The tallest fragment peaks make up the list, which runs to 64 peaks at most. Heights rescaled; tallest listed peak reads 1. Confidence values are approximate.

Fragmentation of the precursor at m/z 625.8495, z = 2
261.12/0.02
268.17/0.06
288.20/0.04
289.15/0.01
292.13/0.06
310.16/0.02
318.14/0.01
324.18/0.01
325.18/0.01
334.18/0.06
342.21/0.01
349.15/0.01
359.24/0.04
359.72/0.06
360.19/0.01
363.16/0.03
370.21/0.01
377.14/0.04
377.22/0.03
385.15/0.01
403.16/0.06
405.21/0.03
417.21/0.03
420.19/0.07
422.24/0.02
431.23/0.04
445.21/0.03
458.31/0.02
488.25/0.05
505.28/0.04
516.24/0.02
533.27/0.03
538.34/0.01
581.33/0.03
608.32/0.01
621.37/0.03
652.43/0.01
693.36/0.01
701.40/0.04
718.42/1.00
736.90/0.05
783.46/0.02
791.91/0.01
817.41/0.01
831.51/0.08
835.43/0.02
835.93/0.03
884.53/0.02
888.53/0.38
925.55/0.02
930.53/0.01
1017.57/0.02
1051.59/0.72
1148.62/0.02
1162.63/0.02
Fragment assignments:
288.20: y2
359.24: y3
458.31: y4
621.37: y5
718.42: y6
359.72: y6^2
831.51: y7
888.53: y8
1051.59: y9
363.16: b3
420.19: b4
533.27: b5
342.21: y3-NH3
701.40: y6-NH3
1162.63: y10-NH3
403.16: b4-NH3
516.24: b5-NH3
505.28: a5
261.12: internal PY
268.17: internal GLP
292.13: internal QY
334.18: internal YGL
349.15: internal QYG
360.19: internal PYV
431.23: internal YGLP
Possible identities:
1) AQYGLPYVALR | almost certain
Mods: none
Calculated monoisotopic mass: 1249.6819 Da
Precursor error: +2.0 ppm
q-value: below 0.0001
Observed mass: 1249.684 Da
Residues the ladder does not order: A1-Q2, L10-R11

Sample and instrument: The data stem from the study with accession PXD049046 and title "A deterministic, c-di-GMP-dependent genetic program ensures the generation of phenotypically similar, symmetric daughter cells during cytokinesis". Derived from Myxococcus xanthus. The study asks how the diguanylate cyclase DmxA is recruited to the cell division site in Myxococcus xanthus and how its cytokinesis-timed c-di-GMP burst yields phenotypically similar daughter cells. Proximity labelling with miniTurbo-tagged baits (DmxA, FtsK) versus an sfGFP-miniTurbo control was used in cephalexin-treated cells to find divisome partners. Experimental condition: material: cells; treatment: biotin 100 µM and cephalexin 35 µg/ml; time: 4 h; medium: 1% CTT liquid medium; extract: streptavidin enrichment of biotinylated proteins, on-bead tryptic digest. Cleavage enzyme: trypsin. The instrument in this experiment was Orbitrap Exploris 480; ions were fragmented by HCD.